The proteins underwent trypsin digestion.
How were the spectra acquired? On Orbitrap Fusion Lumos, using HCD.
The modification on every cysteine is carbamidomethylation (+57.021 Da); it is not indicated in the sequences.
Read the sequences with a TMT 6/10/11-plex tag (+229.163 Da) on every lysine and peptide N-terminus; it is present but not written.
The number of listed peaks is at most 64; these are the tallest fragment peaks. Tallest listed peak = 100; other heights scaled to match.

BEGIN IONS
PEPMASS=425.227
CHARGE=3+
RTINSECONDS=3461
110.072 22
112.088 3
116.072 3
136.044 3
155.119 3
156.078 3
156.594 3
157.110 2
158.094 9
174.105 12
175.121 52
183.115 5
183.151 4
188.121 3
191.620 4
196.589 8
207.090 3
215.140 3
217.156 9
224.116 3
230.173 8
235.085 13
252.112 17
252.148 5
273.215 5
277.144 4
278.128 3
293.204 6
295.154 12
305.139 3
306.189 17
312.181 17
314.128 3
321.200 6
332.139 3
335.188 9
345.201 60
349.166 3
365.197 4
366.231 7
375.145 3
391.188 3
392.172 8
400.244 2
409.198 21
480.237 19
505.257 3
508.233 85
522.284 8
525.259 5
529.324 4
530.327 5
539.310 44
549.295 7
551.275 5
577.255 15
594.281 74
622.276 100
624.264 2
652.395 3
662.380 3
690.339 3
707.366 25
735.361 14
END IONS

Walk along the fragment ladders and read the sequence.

Converting the precursor at m/z 425.227 (3+) to neutral mass gives 1272.659 Da.

y ladder, read from the C-terminal end, beginning with water plus a proton (19.018):
y1 175.121: +156.103 = R
y2 312.181: +137.060 = H
y4 539.310: +227.129 = possibly A + R, or L/I + N, or Q + V (order not shown)
y5 652.395: +113.085 = L/I
MH+ exceeds the last y ion by 621.27, corresponding to an open gap

The b ions, taken from the N-terminus, build up from a proton (1.007):
b1 345.201: +344.194 = D with the terminal +229.16
b2 508.233: +163.032 = M(+31.99)
b3 622.276: +114.043 = N
b4 735.361: +113.085 = L/I

That gives DM[+31.9898]NL<gap 227.129>HR; these steps do not settle the rest. L is written for L/I.

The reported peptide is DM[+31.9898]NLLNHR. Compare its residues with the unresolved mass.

227.129 = LN (calculated 227.127)
The peptide's calculated mass is 1272.645 Da.

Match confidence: 90%
Fragment assignments: 110.072 H immonium; 112.088 R-17 immonium; 156.594 y2(2+); 157.110 y1-18; 158.094 y1-17; 175.121 y1; 224.116 int NH-28; 230.173 whole tag; 252.112 int NH; 295.154 y2-17; 312.181 y2; 345.201 b1; 365.197 int LNH; 409.198 y3-17; 480.237 a2; 508.233 b2; 522.284 y4-17; 539.310 y4; 594.281 a3; 622.276 b3; 652.395 y5; 707.366 a4; 735.361 b4